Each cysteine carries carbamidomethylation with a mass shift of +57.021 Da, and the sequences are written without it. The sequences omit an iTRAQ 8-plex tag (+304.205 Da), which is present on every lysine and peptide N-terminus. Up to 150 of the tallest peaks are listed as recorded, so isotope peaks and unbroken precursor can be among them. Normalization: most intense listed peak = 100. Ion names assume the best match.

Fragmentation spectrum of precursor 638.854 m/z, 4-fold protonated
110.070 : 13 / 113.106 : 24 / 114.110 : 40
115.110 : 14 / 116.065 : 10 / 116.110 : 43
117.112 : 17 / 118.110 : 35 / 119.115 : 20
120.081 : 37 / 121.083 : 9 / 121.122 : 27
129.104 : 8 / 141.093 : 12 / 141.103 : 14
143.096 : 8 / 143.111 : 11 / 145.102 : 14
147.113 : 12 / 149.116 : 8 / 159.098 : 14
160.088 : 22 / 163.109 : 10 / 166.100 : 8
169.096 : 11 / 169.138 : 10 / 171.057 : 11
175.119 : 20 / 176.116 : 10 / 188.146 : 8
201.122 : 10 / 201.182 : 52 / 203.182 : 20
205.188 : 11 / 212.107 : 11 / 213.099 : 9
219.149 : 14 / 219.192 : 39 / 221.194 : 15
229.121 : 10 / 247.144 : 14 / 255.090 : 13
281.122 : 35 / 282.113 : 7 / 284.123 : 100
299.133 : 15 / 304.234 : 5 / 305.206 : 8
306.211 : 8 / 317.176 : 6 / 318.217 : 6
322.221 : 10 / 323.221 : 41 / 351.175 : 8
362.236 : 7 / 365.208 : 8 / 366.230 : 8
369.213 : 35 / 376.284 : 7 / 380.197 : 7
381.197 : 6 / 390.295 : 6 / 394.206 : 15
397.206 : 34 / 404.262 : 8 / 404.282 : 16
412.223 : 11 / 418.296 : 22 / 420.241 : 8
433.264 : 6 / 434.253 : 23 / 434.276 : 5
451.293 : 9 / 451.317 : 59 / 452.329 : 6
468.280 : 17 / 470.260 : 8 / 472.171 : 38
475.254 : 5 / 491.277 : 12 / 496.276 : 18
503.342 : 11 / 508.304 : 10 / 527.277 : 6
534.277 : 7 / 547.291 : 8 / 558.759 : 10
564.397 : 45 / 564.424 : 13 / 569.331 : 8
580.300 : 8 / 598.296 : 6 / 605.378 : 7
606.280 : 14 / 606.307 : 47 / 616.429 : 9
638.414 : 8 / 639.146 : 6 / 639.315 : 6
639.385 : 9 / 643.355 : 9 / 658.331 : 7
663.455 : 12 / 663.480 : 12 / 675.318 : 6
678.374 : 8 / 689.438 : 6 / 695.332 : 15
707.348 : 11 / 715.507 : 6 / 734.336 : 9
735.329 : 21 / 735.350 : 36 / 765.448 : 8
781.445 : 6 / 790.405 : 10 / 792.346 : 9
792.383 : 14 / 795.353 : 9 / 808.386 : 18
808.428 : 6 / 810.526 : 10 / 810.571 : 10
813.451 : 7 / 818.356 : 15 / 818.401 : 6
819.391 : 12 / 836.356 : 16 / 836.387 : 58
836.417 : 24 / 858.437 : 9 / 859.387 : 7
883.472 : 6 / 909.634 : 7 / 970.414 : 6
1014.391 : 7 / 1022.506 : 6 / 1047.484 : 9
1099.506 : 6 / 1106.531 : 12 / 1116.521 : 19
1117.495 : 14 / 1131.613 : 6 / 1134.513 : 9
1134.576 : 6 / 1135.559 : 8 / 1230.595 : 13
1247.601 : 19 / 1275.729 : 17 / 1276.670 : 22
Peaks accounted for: 113.106 tag reporter; 114.110 tag reporter; 115.110 tag reporter; 116.110 tag reporter; 117.112 tag reporter; 118.110 tag reporter; 119.115 tag reporter; 121.122 tag reporter; 281.122 int. PNS-H2O; 284.123 int. PAD; 299.133 int. PNS; 369.213 int. SIPA; 397.206 int. IPAD; 434.253 b1; 451.317 y1; 475.254 int. DIVF; 491.277 b2; 496.276 int. PADIV; 503.342 y6-NH3++; 564.397 y2; 606.307 b3; 663.480 y3; 707.348 a4; 735.350 b4; 810.526 y4; 836.387 b5; 1047.484 b7; 1116.521 b8-H2O; 1117.495 b8-NH3; 1134.513 b8; 1230.595 b9-NH3; 1247.601 b9
Peptide call: EGDETPNSIPADIVFVIK (confidence 0.99)
Modifications: only the fixed ones | Elemental formula: C101[13C]14H186N26[15N]2O36 | Taxon: Mus musculus | Neutral mass: 2551.387 Da

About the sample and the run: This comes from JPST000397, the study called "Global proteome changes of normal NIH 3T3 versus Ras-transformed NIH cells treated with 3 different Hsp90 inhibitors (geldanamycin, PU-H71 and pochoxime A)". The sample was taken from Mus musculus. Sample conditions: material: cultured fibroblast cells; time: 24 h treatment; medium: DMEM with 10% fetal bovine serum; mixed in run: normal NIH-3T3 and Ras-transformed NIH-3T3 cells treated with vehicle (DMSO), geldanamycin, PU-H71 or pochoxime A. The protein sample was treated with trypsin for digestion. The spectra were recorded on TripleTOF 5600.